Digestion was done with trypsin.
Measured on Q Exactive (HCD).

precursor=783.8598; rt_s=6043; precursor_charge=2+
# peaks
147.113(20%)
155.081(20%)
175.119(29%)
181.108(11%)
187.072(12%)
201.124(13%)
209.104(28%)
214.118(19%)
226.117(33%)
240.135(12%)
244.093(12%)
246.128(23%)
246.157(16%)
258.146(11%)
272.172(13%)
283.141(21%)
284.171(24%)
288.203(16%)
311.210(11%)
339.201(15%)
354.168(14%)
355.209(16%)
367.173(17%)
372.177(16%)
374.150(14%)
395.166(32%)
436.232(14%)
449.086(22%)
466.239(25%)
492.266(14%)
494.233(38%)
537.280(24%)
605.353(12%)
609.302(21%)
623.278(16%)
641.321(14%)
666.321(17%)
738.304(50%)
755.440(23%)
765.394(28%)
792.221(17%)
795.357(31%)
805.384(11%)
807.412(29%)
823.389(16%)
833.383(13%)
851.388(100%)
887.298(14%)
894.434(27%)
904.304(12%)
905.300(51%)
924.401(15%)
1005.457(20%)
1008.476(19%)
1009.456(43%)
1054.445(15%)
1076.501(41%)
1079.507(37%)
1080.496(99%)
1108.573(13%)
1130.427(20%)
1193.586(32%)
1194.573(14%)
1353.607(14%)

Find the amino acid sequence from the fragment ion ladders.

Precursor at m/z 783.8598 and 2+, hence neutral mass 1565.705 Da.

y series, reading in from the C-terminus, initial value water plus a proton (19.018):
y1 175.119: +156.101 = R
y 436.232: +261.113 = a gap that could be F + N
y 537.280: +101.048 = T
y 666.321: +129.041 = a mass that would fit E
y 765.394: +99.073 = V
y 894.434: +129.040 = E
y 1009.456: +115.022 = D
y 1080.496: +71.040 = A
y 1193.586: +113.090 = L/I
y 1353.607: +160.021 = C(+57.02)
Final y -> MH+: 213.11 = a gap that could be G + R, or N + V

Series: b; read from: N-terminus; start: a proton (1.007):
b 214.118: +213.111 = a gap that could be G + R, or N + V
b 374.150: +160.032 = C(+57.02)

These steps get as far as {213.111}C[Carbamidomethyl]LADEV{129.041}T{261.113}R, leaving the gaps open. Each L may be isoleucine.

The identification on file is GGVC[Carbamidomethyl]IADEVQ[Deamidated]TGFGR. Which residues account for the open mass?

- GGV: calculated 213.111, observed 213.111
- Q[Deamidated]: calculated 129.043, observed 129.041
- GFG: calculated 261.111, observed 261.113
Calculated mass 1565.714 Da; observed 1565.705 Da.

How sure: 90%
Annotated peaks: 175.119 is y1, 214.118 is b3, 374.150 is b4, 436.232 is y4, 537.280 is y5, 666.321 is y6, 765.394 is y7, 894.434 is y8, 1009.456 is y9, 1080.496 is y10, 1193.586 is y11, 1353.607 is y12